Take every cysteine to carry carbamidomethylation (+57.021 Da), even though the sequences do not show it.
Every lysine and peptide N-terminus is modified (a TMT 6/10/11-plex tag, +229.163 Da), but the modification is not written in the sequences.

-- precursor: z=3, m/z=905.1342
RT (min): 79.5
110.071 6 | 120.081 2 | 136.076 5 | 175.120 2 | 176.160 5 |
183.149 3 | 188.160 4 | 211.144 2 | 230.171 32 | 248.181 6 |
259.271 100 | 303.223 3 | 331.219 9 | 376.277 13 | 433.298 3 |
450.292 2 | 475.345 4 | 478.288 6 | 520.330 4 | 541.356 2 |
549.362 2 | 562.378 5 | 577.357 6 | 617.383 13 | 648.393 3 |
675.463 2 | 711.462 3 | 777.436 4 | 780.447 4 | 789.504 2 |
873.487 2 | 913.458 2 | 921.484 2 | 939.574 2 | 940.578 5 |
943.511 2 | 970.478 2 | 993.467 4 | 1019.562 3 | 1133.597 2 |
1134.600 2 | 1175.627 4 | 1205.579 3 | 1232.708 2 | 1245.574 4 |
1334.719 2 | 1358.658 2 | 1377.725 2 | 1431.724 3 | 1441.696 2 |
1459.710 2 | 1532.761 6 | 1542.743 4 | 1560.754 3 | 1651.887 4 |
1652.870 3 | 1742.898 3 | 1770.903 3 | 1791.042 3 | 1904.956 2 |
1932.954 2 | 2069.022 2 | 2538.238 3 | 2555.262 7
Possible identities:
#1 PQENNTFYITTPIYYPSGK with a sodium ion in place of a proton (+21.982 Da) (unlocalised): probable, 90%
Species: Bacillus subtilis | Neutral mass: 2712.381 Da
Peak labels:
cleaved tag	230.171
y1	376.277
y4	617.383
a11	1532.761
immonium Y	136.076
b11-H2O	1542.743
y5	780.447
b8	1245.574
y3	520.330
a13	1742.898
b11	1560.754
y2	433.298
b13	1770.903
immonium F	120.081
y6	943.511
b10	1459.710
b9	1358.658
b10-H2O	1441.696

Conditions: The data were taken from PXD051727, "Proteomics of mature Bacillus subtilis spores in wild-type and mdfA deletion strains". The sample was taken from Bacillus subtilis PY79. The sample: strain: PY79; material: mature spores; extract: high pH reversed-phase peptide fraction; fraction: 5. The proteins underwent trypsin digestion. For these measurements the instrument was Orbitrap Fusion.